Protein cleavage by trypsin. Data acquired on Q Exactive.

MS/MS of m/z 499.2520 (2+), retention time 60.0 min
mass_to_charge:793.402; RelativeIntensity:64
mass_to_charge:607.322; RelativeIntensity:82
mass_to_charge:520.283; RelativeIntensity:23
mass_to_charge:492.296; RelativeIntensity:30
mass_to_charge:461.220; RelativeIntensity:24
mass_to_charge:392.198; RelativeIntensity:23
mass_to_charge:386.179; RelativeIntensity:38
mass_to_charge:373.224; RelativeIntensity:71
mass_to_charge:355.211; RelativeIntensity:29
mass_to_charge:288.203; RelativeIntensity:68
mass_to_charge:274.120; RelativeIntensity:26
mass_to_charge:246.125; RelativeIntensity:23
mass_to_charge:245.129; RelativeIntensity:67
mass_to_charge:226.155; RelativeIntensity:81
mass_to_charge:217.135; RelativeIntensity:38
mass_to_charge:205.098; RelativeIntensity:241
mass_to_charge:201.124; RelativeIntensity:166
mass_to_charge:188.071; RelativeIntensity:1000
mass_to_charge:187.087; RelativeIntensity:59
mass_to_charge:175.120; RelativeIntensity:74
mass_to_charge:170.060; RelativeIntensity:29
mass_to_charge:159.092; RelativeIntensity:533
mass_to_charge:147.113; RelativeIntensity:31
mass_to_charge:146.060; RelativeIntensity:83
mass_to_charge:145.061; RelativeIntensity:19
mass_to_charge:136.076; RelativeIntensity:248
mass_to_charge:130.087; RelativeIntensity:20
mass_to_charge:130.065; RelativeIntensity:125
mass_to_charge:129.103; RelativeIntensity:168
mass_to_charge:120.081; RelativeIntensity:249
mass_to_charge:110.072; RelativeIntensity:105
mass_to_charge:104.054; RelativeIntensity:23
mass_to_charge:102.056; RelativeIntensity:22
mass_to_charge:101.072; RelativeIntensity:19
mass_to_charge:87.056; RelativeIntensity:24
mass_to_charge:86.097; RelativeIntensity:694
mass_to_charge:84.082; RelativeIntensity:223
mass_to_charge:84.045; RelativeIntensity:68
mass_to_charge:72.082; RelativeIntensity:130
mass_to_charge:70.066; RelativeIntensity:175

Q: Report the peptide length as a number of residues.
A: A total of 7 residues.

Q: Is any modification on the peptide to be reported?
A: None.

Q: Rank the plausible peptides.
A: KPFFSWW [0.99]

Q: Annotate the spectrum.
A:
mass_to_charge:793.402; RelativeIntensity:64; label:b6
mass_to_charge:607.322; RelativeIntensity:82; label:b5
mass_to_charge:520.283; RelativeIntensity:23; label:n/a
mass_to_charge:492.296; RelativeIntensity:30; label:n/a
mass_to_charge:461.220; RelativeIntensity:24; label:n/a
mass_to_charge:392.198; RelativeIntensity:23; label:PFF internal
mass_to_charge:386.179; RelativeIntensity:38; label:n/a
mass_to_charge:373.224; RelativeIntensity:71; label:b3
mass_to_charge:355.211; RelativeIntensity:29; label:b3-H2O
mass_to_charge:288.203; RelativeIntensity:68; label:n/a
mass_to_charge:274.120; RelativeIntensity:26; label:n/a
mass_to_charge:246.125; RelativeIntensity:23; label:n/a
mass_to_charge:245.129; RelativeIntensity:67; label:n/a
mass_to_charge:226.155; RelativeIntensity:81; label:b2
mass_to_charge:217.135; RelativeIntensity:38; label:n/a
mass_to_charge:205.098; RelativeIntensity:241; label:y1
mass_to_charge:201.124; RelativeIntensity:166; label:n/a
mass_to_charge:188.071; RelativeIntensity:1000; label:n/a
mass_to_charge:187.087; RelativeIntensity:59; label:y1-H2O
mass_to_charge:175.120; RelativeIntensity:74; label:n/a
mass_to_charge:170.060; RelativeIntensity:29; label:n/a
mass_to_charge:159.092; RelativeIntensity:533; label:W immonium
mass_to_charge:147.113; RelativeIntensity:31; label:n/a
mass_to_charge:146.060; RelativeIntensity:83; label:n/a
mass_to_charge:145.061; RelativeIntensity:19; label:n/a
mass_to_charge:136.076; RelativeIntensity:248; label:n/a
mass_to_charge:130.087; RelativeIntensity:20; label:n/a
mass_to_charge:130.065; RelativeIntensity:125; label:n/a
mass_to_charge:129.103; RelativeIntensity:168; label:n/a
mass_to_charge:120.081; RelativeIntensity:249; label:F immonium
mass_to_charge:110.072; RelativeIntensity:105; label:n/a
mass_to_charge:104.054; RelativeIntensity:23; label:n/a
mass_to_charge:102.056; RelativeIntensity:22; label:n/a
mass_to_charge:101.072; RelativeIntensity:19; label:n/a
mass_to_charge:87.056; RelativeIntensity:24; label:n/a
mass_to_charge:86.097; RelativeIntensity:694; label:n/a
mass_to_charge:84.082; RelativeIntensity:223; label:K-NH3 immonium
mass_to_charge:84.045; RelativeIntensity:68; label:n/a
mass_to_charge:72.082; RelativeIntensity:130; label:n/a
mass_to_charge:70.066; RelativeIntensity:175; label:P immonium

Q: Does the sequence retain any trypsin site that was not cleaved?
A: No missed sites.

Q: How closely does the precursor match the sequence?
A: Theoretical m/z 499.2502; mass error +3.7 ppm.

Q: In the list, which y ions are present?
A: y1.